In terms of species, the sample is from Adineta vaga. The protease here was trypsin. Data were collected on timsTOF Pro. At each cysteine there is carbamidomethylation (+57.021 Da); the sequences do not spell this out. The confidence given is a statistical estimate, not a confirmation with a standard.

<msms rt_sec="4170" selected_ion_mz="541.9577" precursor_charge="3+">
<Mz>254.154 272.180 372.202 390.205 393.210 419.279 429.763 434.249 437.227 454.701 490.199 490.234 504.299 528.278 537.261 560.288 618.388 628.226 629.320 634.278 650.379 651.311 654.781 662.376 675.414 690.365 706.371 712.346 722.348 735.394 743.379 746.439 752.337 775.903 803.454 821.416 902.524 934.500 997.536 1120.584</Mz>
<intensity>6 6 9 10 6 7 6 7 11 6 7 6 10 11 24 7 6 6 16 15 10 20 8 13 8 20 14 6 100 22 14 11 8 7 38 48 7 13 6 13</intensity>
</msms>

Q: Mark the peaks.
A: y(3) +QDK = 390.205, y(4) +F = 537.261, y(5) +N = 651.311, y(6) +A = 722.348, y(7) +V = 821.416, y(8) +L = 934.500, y(9) +W = 1120.584, y(10) 2+ +H = 629.320, y(12) 2+ +VL = 735.394, b(3) +GPV = 254.154, b(5) +LH = 504.299, b(6) +W = 690.365, b(7) +L = 803.454, b(8) +V = 902.524, y(5)-NH3 = 634.278, a(6) = 662.376, LHW internal = 437.227, PVLHWL internal = 746.439

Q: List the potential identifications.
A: GPVLHWLVANFQDK
Confidence: 0.99

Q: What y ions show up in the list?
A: y3, y4, y5, y6, y7, y8, y9, y10 and y12.